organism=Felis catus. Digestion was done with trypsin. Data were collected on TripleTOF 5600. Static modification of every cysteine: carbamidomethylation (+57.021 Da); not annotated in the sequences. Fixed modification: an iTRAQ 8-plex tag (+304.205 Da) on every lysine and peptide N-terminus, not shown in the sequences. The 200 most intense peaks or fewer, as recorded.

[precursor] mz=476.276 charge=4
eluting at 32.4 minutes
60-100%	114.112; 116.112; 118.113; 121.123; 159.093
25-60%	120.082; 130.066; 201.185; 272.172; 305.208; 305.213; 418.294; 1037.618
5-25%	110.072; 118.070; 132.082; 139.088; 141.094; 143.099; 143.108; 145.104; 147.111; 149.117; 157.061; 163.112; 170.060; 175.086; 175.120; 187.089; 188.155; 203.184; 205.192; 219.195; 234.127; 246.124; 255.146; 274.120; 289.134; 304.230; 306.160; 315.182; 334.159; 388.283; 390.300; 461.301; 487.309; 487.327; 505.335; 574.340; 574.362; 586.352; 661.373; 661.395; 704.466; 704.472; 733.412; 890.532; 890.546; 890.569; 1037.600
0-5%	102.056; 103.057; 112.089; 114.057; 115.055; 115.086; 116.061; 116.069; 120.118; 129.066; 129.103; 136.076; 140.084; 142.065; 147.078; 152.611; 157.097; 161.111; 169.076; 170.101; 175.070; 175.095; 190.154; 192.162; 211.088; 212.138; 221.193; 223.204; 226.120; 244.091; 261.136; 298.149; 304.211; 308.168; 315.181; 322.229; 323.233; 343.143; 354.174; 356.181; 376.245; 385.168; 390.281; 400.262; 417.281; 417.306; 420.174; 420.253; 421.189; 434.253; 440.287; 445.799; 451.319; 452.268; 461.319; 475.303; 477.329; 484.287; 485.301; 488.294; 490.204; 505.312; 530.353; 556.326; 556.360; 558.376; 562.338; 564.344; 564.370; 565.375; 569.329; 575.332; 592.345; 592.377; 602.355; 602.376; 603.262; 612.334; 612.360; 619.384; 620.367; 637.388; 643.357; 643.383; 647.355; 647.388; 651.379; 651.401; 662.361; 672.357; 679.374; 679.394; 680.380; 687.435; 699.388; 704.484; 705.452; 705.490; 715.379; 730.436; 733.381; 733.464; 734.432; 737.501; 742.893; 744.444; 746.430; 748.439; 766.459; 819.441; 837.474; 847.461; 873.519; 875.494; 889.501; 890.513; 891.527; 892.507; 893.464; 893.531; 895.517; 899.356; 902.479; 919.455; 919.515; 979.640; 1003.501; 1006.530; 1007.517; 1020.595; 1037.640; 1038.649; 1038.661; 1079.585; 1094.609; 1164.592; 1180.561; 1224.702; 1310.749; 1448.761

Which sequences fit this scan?
* LSSSWFWKPR (prob. 0.99)

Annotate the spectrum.
114.112 tag reporter; 116.112 tag reporter; 118.113 tag reporter; 120.118 tag reporter; 121.123 tag reporter; 159.093 W immonium; 175.120 y1; 255.146 y2-NH3; 272.172 y2; 305.213 cleaved tag; 390.300 a1; 418.294 b1; 421.189 int(SWF); 487.327 b2-H2O; 505.335 b2; 564.370 a3; 574.340 b3-H2O; 612.360 y6^2+; 647.355 y7-NH3^2+; 651.401 a4; 661.373 b4-H2O; 679.394 b4; 687.435 y3-NH3; 699.388 y8^2+; 704.472 y3; 742.893 y9^2+; 766.459 int(FWK); 847.461 b5-H2O; 873.519 y4-NH3; 890.546 y4; 1020.595 y5-NH3; 1037.618 y5; 1310.749 y7

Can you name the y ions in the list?
y1, y2, y3, y4, y5, y6, y7, y8 and y9.

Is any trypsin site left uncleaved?
No missed sites.